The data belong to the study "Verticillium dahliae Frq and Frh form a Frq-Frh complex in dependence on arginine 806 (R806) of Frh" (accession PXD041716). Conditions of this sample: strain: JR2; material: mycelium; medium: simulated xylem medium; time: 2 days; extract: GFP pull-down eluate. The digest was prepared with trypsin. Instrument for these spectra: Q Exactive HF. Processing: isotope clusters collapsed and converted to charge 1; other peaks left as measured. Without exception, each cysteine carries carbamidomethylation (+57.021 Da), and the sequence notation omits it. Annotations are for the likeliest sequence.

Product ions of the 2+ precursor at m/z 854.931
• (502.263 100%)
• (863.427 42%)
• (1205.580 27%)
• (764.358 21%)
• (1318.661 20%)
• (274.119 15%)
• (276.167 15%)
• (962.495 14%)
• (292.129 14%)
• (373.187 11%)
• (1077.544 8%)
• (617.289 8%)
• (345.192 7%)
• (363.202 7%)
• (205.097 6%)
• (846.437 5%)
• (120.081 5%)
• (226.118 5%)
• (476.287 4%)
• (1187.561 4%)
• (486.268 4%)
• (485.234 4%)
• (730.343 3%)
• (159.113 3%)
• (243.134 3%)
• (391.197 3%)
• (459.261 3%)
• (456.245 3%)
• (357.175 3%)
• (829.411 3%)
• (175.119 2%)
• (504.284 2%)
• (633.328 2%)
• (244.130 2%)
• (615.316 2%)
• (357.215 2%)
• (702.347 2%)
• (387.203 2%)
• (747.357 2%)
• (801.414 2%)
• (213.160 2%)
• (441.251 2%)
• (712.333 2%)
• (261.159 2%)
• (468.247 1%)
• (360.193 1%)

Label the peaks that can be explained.
- y1 +R, 175.12
- y2 +T, 276.17
- y4 +PE, 502.26
- y5 +D, 617.29
- y6 +F, 764.36
- y7 +V, 863.43
- y8 +V, 962.50
- y10 +EN, 1205.58
- y11 +L, 1318.66
- b2 +FG, 205.10
- b3 +S, 292.13
- b4 +V, 391.20
- b5 +L, 504.28
- b6 +E, 633.33
- b8 +NV, 846.44
- y3-H2O, 387.20
- y4-NH3, 485.23
- y10-H2O, 1187.56
- b3-H2O, 274.12
- b4-H2O, 373.19
- b5-H2O, 486.27
- b6-H2O, 615.32
- b7-NH3, 730.34
- b8-NH3, 829.41
- a4, 363.20
- a5, 476.29
- internal VL, 213.16
- internal GSV-H2O, 226.12
- internal LE, 243.13
- internal GSV, 244.13
- internal LEN, 357.18
- internal GSVL, 357.22
- internal VLEN, 456.25
- imm(F), 120.08

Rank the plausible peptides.
FGSVLENVVFDPETR
ID confidence: 0.99
Runners-up: none in contention

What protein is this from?
Phosphoenolpyruvate carboxykinase (ATP) (VDGE_07446, A0A444RQC2), residues 378 to 392; it is shared, with other genes numbering 1.